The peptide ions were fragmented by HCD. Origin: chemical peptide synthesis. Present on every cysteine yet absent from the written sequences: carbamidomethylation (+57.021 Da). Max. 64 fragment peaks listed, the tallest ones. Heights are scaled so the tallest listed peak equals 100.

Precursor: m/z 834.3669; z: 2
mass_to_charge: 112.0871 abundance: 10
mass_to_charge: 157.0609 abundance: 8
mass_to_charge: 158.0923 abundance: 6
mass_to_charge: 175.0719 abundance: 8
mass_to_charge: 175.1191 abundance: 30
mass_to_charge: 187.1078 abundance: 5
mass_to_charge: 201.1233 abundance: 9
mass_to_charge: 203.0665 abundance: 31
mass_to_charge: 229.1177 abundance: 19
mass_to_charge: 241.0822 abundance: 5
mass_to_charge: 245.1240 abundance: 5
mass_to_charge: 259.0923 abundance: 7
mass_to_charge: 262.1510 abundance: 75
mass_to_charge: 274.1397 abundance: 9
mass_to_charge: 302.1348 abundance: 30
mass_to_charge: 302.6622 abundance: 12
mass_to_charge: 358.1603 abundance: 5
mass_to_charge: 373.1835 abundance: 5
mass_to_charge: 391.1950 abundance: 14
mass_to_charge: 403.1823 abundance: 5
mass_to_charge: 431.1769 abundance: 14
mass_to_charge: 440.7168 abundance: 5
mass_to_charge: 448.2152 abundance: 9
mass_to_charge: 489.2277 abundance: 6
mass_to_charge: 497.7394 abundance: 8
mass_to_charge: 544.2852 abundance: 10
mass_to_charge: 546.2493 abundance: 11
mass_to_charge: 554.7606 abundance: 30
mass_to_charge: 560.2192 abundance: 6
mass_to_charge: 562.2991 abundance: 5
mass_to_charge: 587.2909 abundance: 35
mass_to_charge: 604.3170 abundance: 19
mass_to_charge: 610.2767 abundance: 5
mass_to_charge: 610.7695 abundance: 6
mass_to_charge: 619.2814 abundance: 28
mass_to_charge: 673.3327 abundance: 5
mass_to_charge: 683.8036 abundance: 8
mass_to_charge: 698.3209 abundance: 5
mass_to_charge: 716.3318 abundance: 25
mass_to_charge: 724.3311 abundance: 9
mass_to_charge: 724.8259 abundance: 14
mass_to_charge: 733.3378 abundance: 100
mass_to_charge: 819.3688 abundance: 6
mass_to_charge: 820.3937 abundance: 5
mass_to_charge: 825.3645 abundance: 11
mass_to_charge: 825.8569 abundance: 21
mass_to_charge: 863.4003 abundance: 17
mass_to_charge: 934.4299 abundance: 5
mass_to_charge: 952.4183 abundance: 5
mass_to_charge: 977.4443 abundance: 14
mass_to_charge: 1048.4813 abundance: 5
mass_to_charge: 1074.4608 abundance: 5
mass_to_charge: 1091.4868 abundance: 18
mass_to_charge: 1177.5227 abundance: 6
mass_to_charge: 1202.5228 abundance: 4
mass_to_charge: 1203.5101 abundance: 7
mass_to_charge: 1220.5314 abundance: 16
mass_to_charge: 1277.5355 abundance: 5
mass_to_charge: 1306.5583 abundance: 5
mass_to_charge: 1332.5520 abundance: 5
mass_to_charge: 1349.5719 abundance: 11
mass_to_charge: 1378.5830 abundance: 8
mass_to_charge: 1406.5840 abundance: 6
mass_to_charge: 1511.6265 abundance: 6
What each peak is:
m/z 175.1191: y1 +R
m/z 262.1510: y2 +S
m/z 391.1950: y3 +E
m/z 604.3170: y5 +GR
m/z 440.7168: y7++ +FE
m/z 497.7394: y8++ +N
m/z 554.7606: y9++ +N
m/z 619.2814: y10++ +E
m/z 683.8036: y11++ +E
m/z 733.3378: y12++ +V
m/z 203.0665: b2 +SD
m/z 302.1348: b3 +V
m/z 431.1769: b4 +E
m/z 560.2192: b5 +E
m/z 1277.5355: b11
m/z 1406.5840: b12 +E
m/z 158.0923: y1-NH3
m/z 245.1240: y2-NH3
m/z 373.1835: y3-H2O
m/z 587.2909: y5-NH3
m/z 716.3318: y6-NH3
m/z 863.4003: y7-NH3
m/z 977.4443: y8-NH3
m/z 489.2277: y8-NH3++
m/z 1091.4868: y9-NH3
m/z 546.2493: y9-NH3++
m/z 1220.5314: y10-NH3
m/z 610.2767: y10-H2O++
m/z 610.7695: y10-NH3++
m/z 1349.5719: y11-NH3
m/z 724.3311: y12-H2O++
m/z 724.8259: y12-NH3++
m/z 175.0719: a2
m/z 274.1397: a3
m/z 403.1823: a4
m/z 1378.5830: a12
m/z 825.3645: p-H2O++
m/z 825.8569: p-NH3++
m/z 201.1233: int(VE-CO)
m/z 229.1177: int(VE)
m/z 241.0822: int(EE-H2O)
m/z 259.0923: int(EE)
m/z 358.1603: int(VEE)
m/z 112.0871: Imm-R-NH3
Possible sequences:
  SDVEENNFEGRESR: high
Chemical formula: C66H102N22O29; Theoretical neutral mass: 1666.7183 Da; Error: +0.6 ppm; Intensity explained: 86%; Bond coverage: 10 of 13; Measured neutral mass: 1666.719 Da; Stretches of unproven order: S1-D2, F8-E9, G10-R11